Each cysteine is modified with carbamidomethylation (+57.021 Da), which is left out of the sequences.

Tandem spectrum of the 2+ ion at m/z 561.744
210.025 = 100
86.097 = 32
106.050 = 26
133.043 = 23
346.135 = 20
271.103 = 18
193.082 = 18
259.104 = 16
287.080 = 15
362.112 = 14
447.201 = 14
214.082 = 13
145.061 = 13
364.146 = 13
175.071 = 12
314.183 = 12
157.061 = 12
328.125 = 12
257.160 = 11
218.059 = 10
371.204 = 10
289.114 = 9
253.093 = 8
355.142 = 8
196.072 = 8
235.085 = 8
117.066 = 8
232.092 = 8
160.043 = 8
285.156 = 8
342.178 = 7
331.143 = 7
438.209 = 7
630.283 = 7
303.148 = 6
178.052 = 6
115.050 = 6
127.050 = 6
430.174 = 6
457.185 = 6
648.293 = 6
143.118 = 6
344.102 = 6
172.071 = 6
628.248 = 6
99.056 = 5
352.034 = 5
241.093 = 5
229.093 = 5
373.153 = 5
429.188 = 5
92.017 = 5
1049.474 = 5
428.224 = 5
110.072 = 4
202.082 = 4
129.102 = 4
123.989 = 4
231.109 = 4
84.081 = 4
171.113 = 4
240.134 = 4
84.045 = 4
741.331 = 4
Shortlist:
1. GSCGIGGGIGGGSS: 0.90
Elemental formula: C42H71N15O19S
Bond coverage: 6 of 13
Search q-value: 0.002
Measured neutral mass: 1121.473 Da
Peaks accounted for:
210.025 = 100 <unassigned>
86.097 = 32 <imm L/I>
106.050 = 26 <y1>
133.043 = 23 <imm C(cam)>
346.135 = 20 <y5-H2O>
271.103 = 18 <unassigned>
193.082 = 18 <y2>
259.104 = 16 <internal GGGS>
287.080 = 15 <b3-H2O>
362.112 = 14 <b4>
447.201 = 14 <unassigned>
214.082 = 13 <unassigned>
145.061 = 13 <b2>
364.146 = 13 <y5>
175.071 = 12 <y2-H2O>
314.183 = 12 <unassigned>
157.061 = 12 <unassigned>
328.125 = 12 <unassigned>
257.160 = 11 <unassigned>
218.059 = 10 <unassigned>
371.204 = 10 <unassigned>
289.114 = 9 <y4-H2O>
253.093 = 8 <unassigned>
355.142 = 8 <unassigned>
196.072 = 8 <unassigned>
235.085 = 8 <unassigned>
117.066 = 8 <a2>
232.092 = 8 <y3-H2O>
160.043 = 8 <unassigned>
285.156 = 8 <internal GIGG>
342.178 = 7 <unassigned>
331.143 = 7 <internal CGI>
438.209 = 7 <unassigned>
630.283 = 7 <y9-H2O>
303.148 = 6 <unassigned>
178.052 = 6 <unassigned>
115.050 = 6 <unassigned>
127.050 = 6 <b2-H2O>
430.174 = 6 <unassigned>
457.185 = 6 <b5-H2O>
648.293 = 6 <y9>
143.118 = 6 <unassigned>
344.102 = 6 <b4-H2O>
172.071 = 6 <internal GGG>
628.248 = 6 <b8-H2O>
99.056 = 5 <unassigned>
352.034 = 5 <unassigned>
241.093 = 5 <unassigned>
229.093 = 5 <unassigned>
373.153 = 5 <unassigned>
429.188 = 5 <unassigned>
92.017 = 5 <unassigned>
1049.474 = 5 <unassigned>
428.224 = 5 <unassigned>
110.072 = 4 <unassigned>
202.082 = 4 <internal GGS>
129.102 = 4 <unassigned>
123.989 = 4 <unassigned>
231.109 = 4 <unassigned>
84.081 = 4 <unassigned>
171.113 = 4 <unassigned>
240.134 = 4 <unassigned>
84.045 = 4 <unassigned>
741.331 = 4 <b9-H2O>

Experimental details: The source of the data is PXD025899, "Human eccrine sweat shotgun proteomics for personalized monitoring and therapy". The biological material was derived from Homo sapiens. The digesting enzyme was trypsin. What were the spectra measured on? Q Exactive Plus. Fragment peaks have been charge-reduced to 1+ wherever their charge could be determined.